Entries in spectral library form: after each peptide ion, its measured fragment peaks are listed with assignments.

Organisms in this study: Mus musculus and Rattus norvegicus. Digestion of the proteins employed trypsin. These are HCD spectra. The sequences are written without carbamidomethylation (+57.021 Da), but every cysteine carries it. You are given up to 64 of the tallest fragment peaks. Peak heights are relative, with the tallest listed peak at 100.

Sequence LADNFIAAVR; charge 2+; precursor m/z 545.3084
- 101.072,8.9%
- 110.072,15.1%
- 120.081,24.4% immonium F
- 129.102,10.7%
- 132.081,8.3%
- 133.061,12.6%
- 136.076,64.7%
- 157.134,60.2% a2
- 159.092,31.2%
- 171.113,9.2% AV internal
- 172.073,7.1%
- 173.129,23.1%
- 175.120,51.8% y1
- 183.114,12.4%
- 185.130,38.9% b2
- 185.166,8.8%
- 187.071,7.4% AD internal
- 187.145,7.4%
- 197.129,11.4%
- 201.124,20.1%
- 204.135,8.0%
- 207.113,63.4%
- 214.120,7.2%
- 215.140,11.6%
- 230.078,8.8% DN internal
- 235.108,40.7%
- 244.093,13.1%
- 244.136,20.9%
- 296.198,12.0%
- 300.156,15.1% b3
- 302.792,34.4%
- 314.207,7.3%
- 315.166,8.0%
- 330.182,8.8%
- 345.223,12.3% y3
- 369.176,9.8%
- 377.147,8.4% DNF internal
- 390.211,9.4%
- 397.176,9.4% b4-NH3
- 413.205,8.3%
- 414.197,8.6% b4
- 416.264,61.2% y4
- 431.230,16.9%
- 432.244,14.0%
- 470.234,15.9%
- 487.265,100.0%
- 516.248,20.4%
- 529.348,77.4% y5
- 561.265,7.6% b5
- 588.314,37.2%
- 641.339,8.5%
- 659.344,24.4%
- 676.414,33.4% y6
- 682.904,12.6%
- 770.384,9.0%
- 787.415,9.6%
- 790.460,35.4% y7
- 888.464,8.9% y8-NH3
- 902.434,6.9%
- 905.489,79.8% y8
- 955.465,12.2%
- 959.492,8.0% y9-NH3
- 973.474,11.1%
- 976.527,41.1% y9
Chance of being right: 0.99

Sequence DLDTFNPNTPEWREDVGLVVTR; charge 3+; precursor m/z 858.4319
- 103.827,3.1%
- 103.836,1.7%
- 103.883,2.7%
- 120.081,8.5% immonium F
- 129.103,2.2%
- 136.076,2.5%
- 159.092,2.4% immonium W
- 175.120,8.5% y1
- 183.114,2.2%
- 189.088,2.6% DT-CO internal
- 199.072,2.2% DT-H2O internal
- 201.124,32.6% a2
- 212.103,3.6% NP internal
- 217.082,8.1% DT internal
- 221.130,4.6% TF-CO internal
- 228.136,1.7%
- 229.120,15.5% b2
- 249.124,3.1% TF internal
- 262.120,3.4% FN internal
- 302.765,2.5%
- 302.806,2.4%
- 312.156,2.0%
- 313.151,3.7% PNT internal
- 318.144,1.8%
- 344.146,8.7% b3
- 346.142,3.8%
- 363.168,2.7% TFN internal
- 427.185,10.6% b4-H2O
- 445.196,11.4% b4
- 461.165,1.8%
- 474.308,1.8% y4
- 478.195,2.3% DTFN internal
- 497.190,2.3%
- 546.255,3.3%
- 572.328,2.0% y10²⁺
- 574.254,5.4% b5-H2O
- 592.265,1.9% b5
- 644.413,3.1% y6
- 665.367,10.3% y11²⁺
- 669.406,3.3%
- 706.309,1.7% b6
- 743.479,13.4% y7
- 778.419,17.9% y13²⁺
- 828.945,5.4% y14²⁺
- 885.968,5.5% y15²⁺
- 912.473,2.9%
- 925.486,2.6% y16-H2O²⁺
- 925.977,7.6% y16-NH3²⁺
- 934.490,100.0% y16²⁺
- 982.495,3.0%
- 982.998,5.6% y17-NH3²⁺
- 987.548,1.8% y9
- 991.514,34.3% y17²⁺
- 994.573,4.6%
- 995.562,2.8%
- 1056.531,2.1% y18-NH3²⁺
- 1065.045,18.2% y18²⁺
- 1066.536,3.2%
- 1107.540,2.3%
- 1115.569,7.2% y19²⁺
- 1125.501,2.9%
- 1164.583,1.8% y20-NH3²⁺
- 1173.088,5.1% y20²⁺
- 1239.544,2.0%
Chance of being right: 0.99

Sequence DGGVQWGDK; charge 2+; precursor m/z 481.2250
- 101.072,41.0% immonium Q
- 102.056,10.8%
- 110.072,19.8%
- 120.082,24.9%
- 127.051,15.0%
- 129.066,27.6%
- 129.103,100.0% y1-H2O
- 130.087,42.0% y1-NH3
- 136.076,28.0%
- 143.119,22.3%
- 145.061,37.7% a2
- 147.114,53.6% y1
- 155.082,15.5%
- 157.097,11.1% GV internal
- 159.092,8.6% immonium W
- 171.077,9.9%
- 173.056,64.3% b2
- 173.129,18.4%
- 175.120,43.1%
- 185.056,17.6%
- 189.087,12.6%
- 200.104,27.9%
- 201.124,12.2%
- 212.068,9.9% b3-H2O
- 217.083,20.6%
- 223.108,10.7%
- 226.119,9.4%
- 228.135,14.9% VQ internal
- 230.053,7.6%
- 230.078,98.1% b3
- 251.105,10.7%
- 262.141,21.0% y2
- 283.141,22.9%
- 285.157,9.2% GVQ internal
- 288.120,9.4%
- 298.119,13.9%
- 301.153,30.3% y3-H2O
- 302.794,13.3%
- 308.148,7.7% y5-H2O²⁺
- 311.136,8.2% b4-H2O
- 317.109,8.4%
- 319.162,59.4% y3
- 329.145,12.8% b4
- 359.207,9.1%
- 418.219,9.9%
- 430.192,8.0%
- 460.289,16.1%
- 469.183,9.4%
- 470.790,36.4%
- 487.195,7.8% QWGD internal
- 505.242,77.2% y4
- 528.302,8.7%
- 571.820,49.8%
- 575.321,20.2%
- 615.287,26.6% y5-H2O
- 616.275,91.0% y5-NH3
- 632.349,17.3%
- 633.300,45.8% y5
- 674.386,9.2%
- 696.414,10.3%
- 732.372,23.4% y6
- 745.419,17.9%
- 789.395,29.9% y7
- 856.401,7.9%
Chance of being right: 0.99